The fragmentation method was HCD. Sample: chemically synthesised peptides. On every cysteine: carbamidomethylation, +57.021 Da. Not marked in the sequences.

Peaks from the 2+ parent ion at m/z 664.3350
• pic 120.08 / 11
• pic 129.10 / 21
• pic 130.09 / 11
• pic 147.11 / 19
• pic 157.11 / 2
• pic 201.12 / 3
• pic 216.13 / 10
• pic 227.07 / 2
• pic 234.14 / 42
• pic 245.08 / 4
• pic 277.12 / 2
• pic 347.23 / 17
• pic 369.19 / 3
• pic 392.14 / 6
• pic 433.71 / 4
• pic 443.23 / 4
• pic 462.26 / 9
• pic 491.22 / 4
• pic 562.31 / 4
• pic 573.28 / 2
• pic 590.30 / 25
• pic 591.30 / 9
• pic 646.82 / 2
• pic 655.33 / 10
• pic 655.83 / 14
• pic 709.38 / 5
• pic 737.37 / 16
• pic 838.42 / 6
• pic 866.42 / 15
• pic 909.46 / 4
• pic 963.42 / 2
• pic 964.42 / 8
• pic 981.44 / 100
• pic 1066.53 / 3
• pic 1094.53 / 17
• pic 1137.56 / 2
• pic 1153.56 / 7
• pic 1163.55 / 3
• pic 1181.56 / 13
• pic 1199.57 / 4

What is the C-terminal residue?
The residue is lysine (K).

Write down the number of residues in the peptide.
A total of 12 residues.

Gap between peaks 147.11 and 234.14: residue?
The match is serine (S): gap 87.03, residue mass 87.03.

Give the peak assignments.
mz,ion
147.11,y(1)+ +K
234.14,y(2)+ +S
347.23,y(3)+ +L
462.26,y(4)+ +D
591.30,y(5)+ +E
443.23,b(5)+
590.30,b(6)+ +F
737.37,b(7)+ +F
369.19,b(7)++
866.42,b(8)+ +E
433.71,b(8)++
981.44,b(9)+ +D
491.22,b(9)++
1094.53,b(10)+ +L
1181.56,b(11)+ +S
129.10,y(1)-H2O+
130.09,y(1)-NH3+
216.13,y(2)-H2O+
1153.56,y(11)-H2O+
573.28,b(6)-NH3+
963.42,b(9)-H2O+
964.42,b(9)-NH3+
1163.55,b(11)-H2O+
562.31,a(6)+
709.38,a(7)+
838.42,a(8)+
1066.53,a(10)+
655.33,prec-H2O++
655.83,prec-NH3++
201.12,int LS
227.07,int ED-H2O
245.08,int ED
277.12,int FE
392.14,int FED
120.08,imm(F)

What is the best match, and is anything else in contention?
RAAGSFFEDLSK
Certainty: firm

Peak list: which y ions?
y1, y2, y3, y4 and y5.